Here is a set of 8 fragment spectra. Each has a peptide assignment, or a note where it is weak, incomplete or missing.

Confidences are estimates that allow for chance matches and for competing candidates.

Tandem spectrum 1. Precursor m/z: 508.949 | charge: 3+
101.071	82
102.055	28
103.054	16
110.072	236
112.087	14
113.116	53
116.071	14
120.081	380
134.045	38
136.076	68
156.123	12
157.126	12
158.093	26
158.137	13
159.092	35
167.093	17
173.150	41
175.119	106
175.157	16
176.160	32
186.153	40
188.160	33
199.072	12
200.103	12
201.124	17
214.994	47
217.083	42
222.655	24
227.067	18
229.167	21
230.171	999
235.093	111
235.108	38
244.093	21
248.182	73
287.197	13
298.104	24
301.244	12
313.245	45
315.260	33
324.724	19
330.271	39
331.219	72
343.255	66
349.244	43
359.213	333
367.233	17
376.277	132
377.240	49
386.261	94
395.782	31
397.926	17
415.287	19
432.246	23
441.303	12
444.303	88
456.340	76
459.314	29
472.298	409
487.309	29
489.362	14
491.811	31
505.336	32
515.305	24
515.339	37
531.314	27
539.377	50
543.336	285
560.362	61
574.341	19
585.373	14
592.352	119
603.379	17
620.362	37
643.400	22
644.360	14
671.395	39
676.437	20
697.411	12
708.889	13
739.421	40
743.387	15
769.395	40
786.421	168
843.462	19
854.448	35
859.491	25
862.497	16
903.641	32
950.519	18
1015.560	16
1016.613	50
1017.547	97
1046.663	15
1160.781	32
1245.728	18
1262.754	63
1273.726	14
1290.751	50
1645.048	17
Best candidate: (tmt)-EIAQDFK(tmt)TD
Posterior probability: 99%
Mods: a TMT 6/10/11-plex tag on the N-terminus and a TMT 6/10/11-plex tag on K7
Order not shown by the fragments: none
Peaks accounted for: {"y1": 134.045, "y2": 235.093, "y3": 592.352, "y4": 739.421, "y5": 854.448, "b1": 359.213, "b2": 472.298, "b3": 543.336, "b4": 671.395, "b5": 786.421, "b7": 1290.751, "y2-H2O": 217.083, "y3-H2O": 574.341, "b5-NH3": 769.395, "b7-NH3": 1273.726, "a1": 331.219, "a2": 444.303, "a3": 515.339, "a4": 643.400, "a7": 1262.754, "int(DFK(tmt))": 620.362, "Q immonium": 101.071, "E immonium": 102.055, "F immonium": 120.081, "whole tag": 230.171}

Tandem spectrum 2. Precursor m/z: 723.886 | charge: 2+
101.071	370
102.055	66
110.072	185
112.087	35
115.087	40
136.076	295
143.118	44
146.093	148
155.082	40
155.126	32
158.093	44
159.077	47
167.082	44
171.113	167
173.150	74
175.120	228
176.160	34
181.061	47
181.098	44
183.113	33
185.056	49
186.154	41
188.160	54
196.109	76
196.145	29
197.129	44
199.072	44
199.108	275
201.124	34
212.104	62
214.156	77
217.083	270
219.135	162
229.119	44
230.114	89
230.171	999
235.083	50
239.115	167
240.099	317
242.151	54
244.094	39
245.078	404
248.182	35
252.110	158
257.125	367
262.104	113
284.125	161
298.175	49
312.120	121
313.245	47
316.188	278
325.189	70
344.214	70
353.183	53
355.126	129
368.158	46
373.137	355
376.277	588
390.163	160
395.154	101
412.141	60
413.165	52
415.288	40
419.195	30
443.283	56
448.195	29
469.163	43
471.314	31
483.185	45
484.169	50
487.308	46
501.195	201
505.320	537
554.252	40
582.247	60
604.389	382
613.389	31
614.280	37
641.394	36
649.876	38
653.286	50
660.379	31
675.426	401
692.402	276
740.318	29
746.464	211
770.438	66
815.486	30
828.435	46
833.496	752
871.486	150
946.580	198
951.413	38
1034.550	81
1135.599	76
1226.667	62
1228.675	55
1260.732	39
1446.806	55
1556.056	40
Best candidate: DEQQISAAVEK(tmt)
Posterior probability: 99%
Mods: a TMT 6/10/11-plex tag on K11
Order not shown by the fragments: D1-E2
Peaks accounted for: {"y1": 376.277, "y2": 505.320, "y3": 604.389, "y4": 675.426, "y5": 746.464, "y6": 833.496, "y7": 946.580, "b2": 245.078, "b3": 373.137, "b4": 501.195, "b5": 614.280, "y2-H2O": 487.308, "y6-H2O": 815.486, "b3-H2O": 355.126, "b4-H2O": 483.185, "b4-NH3": 484.169, "a2": 217.083, "int(SAA-H2O)": 212.104, "int(SAA)": 230.114, "int(AAV)": 242.151, "Q immonium": 101.071, "E immonium": 102.055, "whole tag": 230.171}

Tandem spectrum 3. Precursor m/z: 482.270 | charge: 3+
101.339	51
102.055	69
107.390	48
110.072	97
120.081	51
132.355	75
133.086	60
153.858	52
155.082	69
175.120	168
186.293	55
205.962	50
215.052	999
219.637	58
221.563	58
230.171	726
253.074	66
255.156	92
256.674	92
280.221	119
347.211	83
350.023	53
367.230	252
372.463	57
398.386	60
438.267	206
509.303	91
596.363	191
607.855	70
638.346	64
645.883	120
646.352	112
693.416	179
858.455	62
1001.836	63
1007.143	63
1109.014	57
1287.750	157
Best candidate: (tmt)-HAAENPGK(tmt)Y
Posterior probability: 99%
Mods: a TMT 6/10/11-plex tag on the N-terminus and a TMT 6/10/11-plex tag on K8
Order not shown by the fragments: G7-Y9
Peaks accounted for: {"y3": 596.363, "y4": 693.416, "y4²⁺": 347.211, "b1": 367.230, "b2": 438.267, "b2²⁺": 219.637, "b3": 509.303, "b3²⁺": 255.156, "b4": 638.346, "E immonium": 102.055, "H immonium": 110.072, "whole tag": 230.171}

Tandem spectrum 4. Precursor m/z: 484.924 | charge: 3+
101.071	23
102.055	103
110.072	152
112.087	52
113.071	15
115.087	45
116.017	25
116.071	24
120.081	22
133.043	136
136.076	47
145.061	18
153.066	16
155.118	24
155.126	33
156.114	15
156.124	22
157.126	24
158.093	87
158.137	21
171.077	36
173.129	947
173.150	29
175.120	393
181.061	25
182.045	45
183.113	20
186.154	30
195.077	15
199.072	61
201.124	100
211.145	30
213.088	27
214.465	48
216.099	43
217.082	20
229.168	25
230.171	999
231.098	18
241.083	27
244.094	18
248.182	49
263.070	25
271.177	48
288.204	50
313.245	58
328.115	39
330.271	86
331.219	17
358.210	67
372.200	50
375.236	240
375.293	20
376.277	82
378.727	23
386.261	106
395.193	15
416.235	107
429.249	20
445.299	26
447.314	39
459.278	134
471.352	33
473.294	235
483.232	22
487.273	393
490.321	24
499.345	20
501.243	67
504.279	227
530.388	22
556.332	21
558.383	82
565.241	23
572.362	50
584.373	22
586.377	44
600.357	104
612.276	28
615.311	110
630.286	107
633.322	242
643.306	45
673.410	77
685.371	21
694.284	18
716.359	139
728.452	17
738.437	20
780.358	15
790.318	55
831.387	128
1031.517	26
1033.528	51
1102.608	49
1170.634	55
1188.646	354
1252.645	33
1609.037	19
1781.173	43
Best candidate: SLK(tmt)DM(ox)EESIR
Posterior probability: 99%
Mods: a TMT 6/10/11-plex tag on K3 and oxidation on M5
Order not shown by the fragments: S1-L2
Peaks accounted for: {"y1": 175.120, "y2": 288.204, "y3": 375.236, "y4": 504.279, "y5": 633.322, "y6": 780.358, "y8": 1252.645, "b2": 201.124, "b3": 558.383, "b4": 673.410, "y1-NH3": 158.093, "y2-NH3": 271.177, "y3-NH3": 358.210, "y5-H2O": 615.311, "y6-CH4SO": 716.359, "y7-CH4SO": 831.387, "y8-CH4SO": 1188.646, "b2-H2O": 183.113, "a2": 173.129, "a3": 530.388, "int(LK(tmt)D)": 586.377, "E immonium": 102.055, "R-NH3 immonium": 112.087, "whole tag": 230.171}

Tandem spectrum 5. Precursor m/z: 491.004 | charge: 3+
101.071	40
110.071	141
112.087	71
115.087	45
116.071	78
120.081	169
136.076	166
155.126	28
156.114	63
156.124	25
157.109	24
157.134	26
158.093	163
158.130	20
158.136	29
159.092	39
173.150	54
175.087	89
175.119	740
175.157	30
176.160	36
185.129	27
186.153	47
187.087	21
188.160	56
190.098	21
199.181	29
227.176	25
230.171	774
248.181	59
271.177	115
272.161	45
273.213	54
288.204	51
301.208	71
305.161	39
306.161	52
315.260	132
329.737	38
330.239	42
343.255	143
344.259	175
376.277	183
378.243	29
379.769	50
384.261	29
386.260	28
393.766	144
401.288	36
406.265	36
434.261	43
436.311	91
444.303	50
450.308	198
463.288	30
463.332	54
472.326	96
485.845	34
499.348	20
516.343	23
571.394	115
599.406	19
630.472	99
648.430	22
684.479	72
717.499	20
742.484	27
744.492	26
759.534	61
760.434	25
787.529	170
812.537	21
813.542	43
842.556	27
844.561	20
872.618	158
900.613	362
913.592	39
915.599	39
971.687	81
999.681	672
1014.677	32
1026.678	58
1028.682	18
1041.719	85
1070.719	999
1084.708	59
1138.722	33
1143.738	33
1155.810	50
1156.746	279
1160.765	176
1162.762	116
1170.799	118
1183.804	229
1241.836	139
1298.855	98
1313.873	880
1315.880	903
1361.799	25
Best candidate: (tmt)-AK(tmt)QLVALLR isolated at M+1
Posterior probability: 99%
Mods: a TMT 6/10/11-plex tag on the N-terminus and a TMT 6/10/11-plex tag on K2
Order not shown by the fragments: none
Peaks accounted for: {"y1": 175.119, "y2": 288.204, "y3": 401.288, "y4": 472.326, "y5": 571.394, "y6": 684.479, "y7": 812.537, "b1": 301.208, "b2²⁺": 329.737, "b3²⁺": 393.766, "b4²⁺": 450.308, "y1-H2O": 157.109, "y1-NH3": 158.093, "y2-NH3": 271.177, "y3-NH3": 384.261, "a1": 273.213, "a2": 630.472, "Q immonium": 101.071, "R-NH3 immonium": 112.087, "whole tag": 230.171, "b2²⁺ isotope": 330.239, "y7 isotope": 813.542}

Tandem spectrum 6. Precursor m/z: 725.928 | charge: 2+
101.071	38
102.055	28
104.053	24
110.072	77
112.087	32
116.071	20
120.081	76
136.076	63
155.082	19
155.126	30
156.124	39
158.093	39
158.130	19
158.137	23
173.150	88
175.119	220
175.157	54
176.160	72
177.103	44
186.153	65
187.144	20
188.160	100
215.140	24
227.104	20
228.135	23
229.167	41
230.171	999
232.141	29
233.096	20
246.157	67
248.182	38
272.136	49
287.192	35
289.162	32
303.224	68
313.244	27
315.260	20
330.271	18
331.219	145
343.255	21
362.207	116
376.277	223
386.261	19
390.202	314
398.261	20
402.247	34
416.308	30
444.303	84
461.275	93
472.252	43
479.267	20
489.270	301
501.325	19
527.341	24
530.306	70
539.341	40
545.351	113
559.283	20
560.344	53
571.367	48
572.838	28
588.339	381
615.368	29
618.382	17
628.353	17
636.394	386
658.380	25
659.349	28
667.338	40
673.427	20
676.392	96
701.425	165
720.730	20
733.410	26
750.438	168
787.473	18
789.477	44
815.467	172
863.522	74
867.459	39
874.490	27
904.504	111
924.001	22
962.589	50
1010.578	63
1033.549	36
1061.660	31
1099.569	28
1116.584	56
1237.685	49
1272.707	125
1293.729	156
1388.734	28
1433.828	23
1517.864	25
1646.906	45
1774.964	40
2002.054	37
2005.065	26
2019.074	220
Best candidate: (tmt)-C(cam)VVINPYK(tmt)
Posterior probability: 99%
Mods: a TMT 6/10/11-plex tag on the N-terminus, carbamidomethylation on C1 and a TMT 6/10/11-plex tag on K8
Order not shown by the fragments: none
Peaks accounted for: {"y1": 376.277, "y2": 539.341, "y3": 636.394, "y4": 750.438, "y5": 863.522, "y6": 962.589, "y7": 1061.660, "b1": 390.202, "b2": 489.270, "b3": 588.339, "b4": 701.425, "b5": 815.467, "y3-H2O": 618.382, "y4-NH3": 733.410, "a1": 362.207, "a2": 461.275, "a3": 560.344, "a4": 673.427, "a5": 787.473, "Y immonium": 136.076, "whole tag": 230.171}

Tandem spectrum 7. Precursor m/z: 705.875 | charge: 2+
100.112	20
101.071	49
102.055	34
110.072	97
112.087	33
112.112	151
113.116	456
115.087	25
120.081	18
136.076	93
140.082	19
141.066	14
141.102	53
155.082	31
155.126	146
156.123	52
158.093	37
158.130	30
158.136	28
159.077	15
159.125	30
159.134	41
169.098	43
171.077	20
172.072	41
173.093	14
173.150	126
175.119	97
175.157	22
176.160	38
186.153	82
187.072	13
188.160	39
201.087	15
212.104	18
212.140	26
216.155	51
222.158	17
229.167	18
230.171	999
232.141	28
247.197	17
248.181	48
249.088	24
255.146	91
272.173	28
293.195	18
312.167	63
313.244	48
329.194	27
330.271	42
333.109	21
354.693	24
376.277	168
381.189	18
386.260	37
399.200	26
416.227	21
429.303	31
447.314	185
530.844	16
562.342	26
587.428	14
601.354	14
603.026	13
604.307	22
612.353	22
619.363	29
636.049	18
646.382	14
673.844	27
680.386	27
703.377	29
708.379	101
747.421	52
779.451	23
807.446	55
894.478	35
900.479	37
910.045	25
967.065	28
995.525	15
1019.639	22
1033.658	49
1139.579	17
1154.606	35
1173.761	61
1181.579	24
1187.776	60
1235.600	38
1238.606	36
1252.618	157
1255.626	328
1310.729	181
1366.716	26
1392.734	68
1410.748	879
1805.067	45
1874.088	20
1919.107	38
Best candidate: (tmt)-SYK(succ)VSTSGPR
Posterior probability: 40%
Peaks accounted for: {"y1": 175.119, "y2": 272.173, "y3": 329.194, "y4": 416.227, "y6": 604.307, "y7": 703.377, "b3": 708.379, "b4": 807.446, "b5": 894.478, "b6": 995.525, "b8": 1139.579, "y1-NH3": 158.093, "y2-NH3": 255.146, "y3-NH3": 312.167, "y4-NH3": 399.200, "a3": 680.386, "a4": 779.451, "parent": 1410.748, "R-NH3 immonium": 112.087, "Y immonium": 136.076, "whole tag": 230.171}

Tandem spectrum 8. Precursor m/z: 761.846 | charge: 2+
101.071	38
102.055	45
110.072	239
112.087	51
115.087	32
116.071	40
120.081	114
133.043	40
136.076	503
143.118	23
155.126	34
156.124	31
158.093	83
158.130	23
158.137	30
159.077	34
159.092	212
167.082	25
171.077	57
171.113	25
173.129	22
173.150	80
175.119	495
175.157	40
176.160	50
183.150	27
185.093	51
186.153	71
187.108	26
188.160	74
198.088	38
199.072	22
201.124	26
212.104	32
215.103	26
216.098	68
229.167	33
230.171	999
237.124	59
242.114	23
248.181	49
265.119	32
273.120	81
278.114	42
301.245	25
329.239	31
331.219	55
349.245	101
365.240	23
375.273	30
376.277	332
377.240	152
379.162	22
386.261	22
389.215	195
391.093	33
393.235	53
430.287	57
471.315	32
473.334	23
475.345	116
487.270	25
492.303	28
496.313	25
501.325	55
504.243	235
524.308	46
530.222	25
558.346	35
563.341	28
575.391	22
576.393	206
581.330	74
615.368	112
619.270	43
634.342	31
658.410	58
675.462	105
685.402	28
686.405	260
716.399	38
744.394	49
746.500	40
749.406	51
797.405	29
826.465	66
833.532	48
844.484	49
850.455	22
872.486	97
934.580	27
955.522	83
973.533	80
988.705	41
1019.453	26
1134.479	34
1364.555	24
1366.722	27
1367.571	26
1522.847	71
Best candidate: (tmt)-FFGYC(cam)N(deam)DVDR
Posterior probability: 99%
Mods: a TMT 6/10/11-plex tag on the N-terminus, carbamidomethylation on C5 and deamidation on N6
Order not shown by the fragments: V8-D9
Peaks accounted for: {"y1": 175.119, "y3": 389.215, "y4": 504.243, "y5": 619.270, "b1": 377.240, "b2": 524.308, "b3": 581.330, "b4": 744.394, "b6": 1019.453, "b7": 1134.479, "y1-NH3": 158.093, "y2-NH3": 273.120, "a1": 349.245, "a2": 496.313, "a4": 716.399, "int(C(cam)N(deam)D)": 391.093, "R-NH3 immonium": 112.087, "F immonium": 120.081, "C(cam) immonium": 133.043, "Y immonium": 136.076, "whole tag": 230.171}

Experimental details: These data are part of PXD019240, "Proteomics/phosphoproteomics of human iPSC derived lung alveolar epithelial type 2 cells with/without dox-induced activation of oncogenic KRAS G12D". Derived from Homo sapiens. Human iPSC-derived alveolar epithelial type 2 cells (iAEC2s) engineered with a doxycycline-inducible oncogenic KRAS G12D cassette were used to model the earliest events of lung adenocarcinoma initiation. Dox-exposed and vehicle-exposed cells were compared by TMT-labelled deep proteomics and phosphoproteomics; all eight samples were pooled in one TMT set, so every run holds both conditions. Peptides were produced with trypsin as the protease. The measurements were made on Q Exactive HF-X. Fragment peaks have been charge-reduced to 1+ wherever their charge could be determined.